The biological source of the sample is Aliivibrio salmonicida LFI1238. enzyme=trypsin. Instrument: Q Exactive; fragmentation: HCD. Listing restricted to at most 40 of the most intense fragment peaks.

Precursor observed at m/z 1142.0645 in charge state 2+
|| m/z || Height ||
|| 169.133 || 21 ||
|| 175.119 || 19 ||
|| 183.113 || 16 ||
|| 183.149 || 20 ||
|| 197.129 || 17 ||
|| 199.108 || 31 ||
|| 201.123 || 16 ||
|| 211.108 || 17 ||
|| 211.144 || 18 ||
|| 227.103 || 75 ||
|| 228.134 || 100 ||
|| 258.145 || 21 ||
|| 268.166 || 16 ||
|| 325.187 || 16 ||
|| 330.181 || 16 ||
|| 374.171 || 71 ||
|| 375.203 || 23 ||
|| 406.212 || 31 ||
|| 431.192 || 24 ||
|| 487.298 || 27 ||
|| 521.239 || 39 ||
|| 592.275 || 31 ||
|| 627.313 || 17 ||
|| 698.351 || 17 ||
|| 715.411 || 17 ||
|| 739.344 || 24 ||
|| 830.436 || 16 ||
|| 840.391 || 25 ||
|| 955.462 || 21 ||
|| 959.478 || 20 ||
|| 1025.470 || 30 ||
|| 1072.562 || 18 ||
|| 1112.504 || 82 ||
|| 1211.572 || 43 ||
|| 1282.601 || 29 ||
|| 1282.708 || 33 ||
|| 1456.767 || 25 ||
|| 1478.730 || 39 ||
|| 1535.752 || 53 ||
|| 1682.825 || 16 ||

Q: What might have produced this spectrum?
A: LNFPEFGPVAVSGQTFADMQK
Match probability: 99%

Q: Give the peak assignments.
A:
- 169.133: int PV-CO
- 197.129: int PV
- 199.108: int PE-CO
- 211.108: b2-NH3
- 227.103: int PE
- 228.134: b2
- 258.145: y2-NH3
- 268.166: int PVA
- 325.187: int GPVA
- 374.171: int FPE
- 375.203: b3
- 406.212: y3
- 431.192: int PEFG
- 521.239: y4
- 592.275: y5
- 627.313: int PEFGPV
- 739.344: y6
- 840.391: y7
- 1025.470: y9
- 1112.504: y10
- 1211.572: y11
- 1282.601: y12
- 1478.730: y14
- 1535.752: y15
- 1682.825: y16

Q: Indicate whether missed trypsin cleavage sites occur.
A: There are none.

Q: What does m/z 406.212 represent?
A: mz=406.212; ion=y3; description=the last 3 residues (MQK), charge 1+